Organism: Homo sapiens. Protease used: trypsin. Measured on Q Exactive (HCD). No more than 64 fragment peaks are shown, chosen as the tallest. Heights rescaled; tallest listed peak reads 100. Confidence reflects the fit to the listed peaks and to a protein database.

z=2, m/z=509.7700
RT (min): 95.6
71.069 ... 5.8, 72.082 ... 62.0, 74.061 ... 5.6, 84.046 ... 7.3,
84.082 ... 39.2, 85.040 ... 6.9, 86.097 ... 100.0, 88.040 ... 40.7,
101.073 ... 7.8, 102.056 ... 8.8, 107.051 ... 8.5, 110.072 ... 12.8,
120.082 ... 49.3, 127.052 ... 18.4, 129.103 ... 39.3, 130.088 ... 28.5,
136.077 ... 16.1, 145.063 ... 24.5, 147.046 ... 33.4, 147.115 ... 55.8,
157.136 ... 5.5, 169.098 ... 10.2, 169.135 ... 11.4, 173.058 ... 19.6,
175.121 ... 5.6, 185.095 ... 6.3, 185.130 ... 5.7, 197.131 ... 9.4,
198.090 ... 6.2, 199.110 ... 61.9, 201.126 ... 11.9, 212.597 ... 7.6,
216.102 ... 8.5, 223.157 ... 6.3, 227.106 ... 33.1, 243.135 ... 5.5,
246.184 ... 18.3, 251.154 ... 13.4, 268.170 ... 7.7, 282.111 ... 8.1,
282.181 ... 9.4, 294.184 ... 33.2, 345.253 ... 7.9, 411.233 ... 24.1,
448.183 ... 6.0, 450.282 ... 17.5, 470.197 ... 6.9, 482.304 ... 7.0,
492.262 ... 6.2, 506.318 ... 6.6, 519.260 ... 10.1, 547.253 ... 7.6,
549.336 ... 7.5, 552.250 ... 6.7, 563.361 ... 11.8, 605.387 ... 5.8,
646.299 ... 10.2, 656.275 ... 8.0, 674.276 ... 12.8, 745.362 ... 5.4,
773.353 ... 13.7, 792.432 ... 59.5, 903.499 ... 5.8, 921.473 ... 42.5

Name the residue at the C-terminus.
K = lysine.

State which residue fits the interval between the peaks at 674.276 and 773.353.
The separation is 99.077, consistent with valine (V) at residue mass 99.068.

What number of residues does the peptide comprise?
Residues: 10.

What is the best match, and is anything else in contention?
PEGGEGFVVK, 99%

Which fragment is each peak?
y1 147.12; y2 246.18; y3 345.25; y5 549.34; y8 792.43; y9 921.47; b2 227.11; b5 470.20; b7 674.28; b8 773.35; y1-H2O 129.10; y1-NH3 130.09; b7-H2O 656.28; a2 199.11; a8 745.36; immonium V 72.08; immonium E-H2O 84.05; immonium K-NH3 84.08; immonium E 102.06; immonium F 120.08

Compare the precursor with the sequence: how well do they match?
The calculated m/z comes out at 509.7638, for an error of +12.1 ppm.

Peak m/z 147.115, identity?
That's y1 at m/z 147.115, in other words the last residue (K), charge 1+.

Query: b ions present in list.
b2, b5, b7 and b8.